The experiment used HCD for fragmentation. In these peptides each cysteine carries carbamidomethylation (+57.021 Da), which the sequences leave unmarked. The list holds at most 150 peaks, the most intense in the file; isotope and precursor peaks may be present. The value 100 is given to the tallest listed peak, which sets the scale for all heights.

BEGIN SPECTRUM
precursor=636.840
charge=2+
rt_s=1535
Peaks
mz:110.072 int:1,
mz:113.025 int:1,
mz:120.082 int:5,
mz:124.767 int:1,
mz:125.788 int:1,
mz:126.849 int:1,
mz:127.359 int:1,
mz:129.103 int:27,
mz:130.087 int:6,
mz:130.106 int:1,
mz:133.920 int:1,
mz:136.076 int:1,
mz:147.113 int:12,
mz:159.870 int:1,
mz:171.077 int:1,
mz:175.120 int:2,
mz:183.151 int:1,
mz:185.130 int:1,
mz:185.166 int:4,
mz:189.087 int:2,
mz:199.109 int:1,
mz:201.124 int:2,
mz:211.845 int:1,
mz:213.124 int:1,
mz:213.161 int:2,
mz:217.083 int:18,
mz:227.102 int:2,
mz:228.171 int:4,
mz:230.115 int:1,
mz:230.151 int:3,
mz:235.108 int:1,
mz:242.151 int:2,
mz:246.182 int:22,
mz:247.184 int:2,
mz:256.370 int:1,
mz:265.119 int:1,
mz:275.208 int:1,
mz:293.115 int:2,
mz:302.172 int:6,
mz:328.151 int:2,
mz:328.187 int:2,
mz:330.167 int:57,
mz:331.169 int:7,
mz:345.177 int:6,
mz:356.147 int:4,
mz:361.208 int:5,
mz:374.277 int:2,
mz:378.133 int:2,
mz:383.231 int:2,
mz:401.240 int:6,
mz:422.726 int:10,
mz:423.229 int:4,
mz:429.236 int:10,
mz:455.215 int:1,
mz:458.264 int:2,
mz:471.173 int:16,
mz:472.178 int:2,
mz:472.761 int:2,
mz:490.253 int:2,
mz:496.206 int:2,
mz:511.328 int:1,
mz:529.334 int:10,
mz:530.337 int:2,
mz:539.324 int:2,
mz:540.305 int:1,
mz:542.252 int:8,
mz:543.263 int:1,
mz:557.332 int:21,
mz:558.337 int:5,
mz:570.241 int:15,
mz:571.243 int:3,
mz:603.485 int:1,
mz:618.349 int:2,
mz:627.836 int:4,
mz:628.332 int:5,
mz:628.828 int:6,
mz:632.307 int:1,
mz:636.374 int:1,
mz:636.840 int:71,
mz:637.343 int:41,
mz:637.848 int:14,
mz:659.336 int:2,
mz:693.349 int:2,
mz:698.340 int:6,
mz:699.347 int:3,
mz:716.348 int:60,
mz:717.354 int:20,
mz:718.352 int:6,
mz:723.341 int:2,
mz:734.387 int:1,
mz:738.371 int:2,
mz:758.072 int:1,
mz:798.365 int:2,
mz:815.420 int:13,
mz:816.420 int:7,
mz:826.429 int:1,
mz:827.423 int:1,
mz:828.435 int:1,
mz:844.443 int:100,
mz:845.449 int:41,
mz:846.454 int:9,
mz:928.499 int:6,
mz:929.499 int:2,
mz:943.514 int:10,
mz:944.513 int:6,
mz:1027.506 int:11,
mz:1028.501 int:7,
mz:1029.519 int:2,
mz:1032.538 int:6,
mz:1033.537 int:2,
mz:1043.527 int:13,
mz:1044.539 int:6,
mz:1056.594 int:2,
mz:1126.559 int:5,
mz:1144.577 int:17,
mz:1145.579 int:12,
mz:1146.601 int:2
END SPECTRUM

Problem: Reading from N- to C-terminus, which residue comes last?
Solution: Lysine [K].

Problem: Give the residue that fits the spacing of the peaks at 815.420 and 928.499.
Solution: Observed 113.079, residue mass 113.084, matched to leucine or isoleucine (L/I).

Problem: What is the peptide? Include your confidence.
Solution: KTDLVPEEDVK
Chance of being right: 0.99

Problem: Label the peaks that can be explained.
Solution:
mz,ion
636.840,precursor++
716.348,y6
330.167,internal TDL
637.343,precursor++ iso1
129.103,y1-H2O
246.182,y2
557.332,b5
717.354,y6 iso1
1144.577,y10
471.173,internal PEED
570.241,internal PEEDV
637.848,precursor++ iso2
1043.527,y9
815.420,y7
147.113,y1
1145.579,y10 iso1
1027.506,b9
429.236,internal TDLV
529.334,a5
331.169,internal TDL iso1
1028.501,b9 iso1
816.420,y7 iso1
1044.539,y9 iso1
130.087,y1-NH3
698.340,y6-H2O
345.177,b3
928.499,y8
628.828,precursor-NH3++ iso1
718.352,y6 iso2
628.332,precursor-NH3++
361.208,y3
1126.559,b10
558.337,b5 iso1
627.836,precursor-H2O++
356.147,internal PEE
228.171,y2-H2O
230.151,b2
571.243,internal PEEDV iso1
699.347,y6-H2O iso1
490.253,y4
929.499,y8 iso1
328.151,b3-NH3
458.264,b4
247.184,y2 iso1
539.324,b5-H2O
328.187,internal DLV
530.337,a5 iso1
472.178,internal PEED iso1
540.305,b5-NH3
455.215,internal VPEE
213.124,b2-NH3
130.106,y1-H2O iso1

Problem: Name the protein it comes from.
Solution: Zinc-regulated GTPase metalloprotein activator 1E (ZNG1E, Q5RIA9), residues 204 to 214; number of other genes with the same peptide: 4.

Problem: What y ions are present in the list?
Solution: y1, y2, y3, y4, y6, y7, y8, y9 and y10.

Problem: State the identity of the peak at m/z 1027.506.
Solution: The annotation at m/z 1027.506 is b9, which stands for the first 9 residues (KTDLVPEED), charge 1+.

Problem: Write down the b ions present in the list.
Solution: b2, b3, b4, b5, b9 and b10.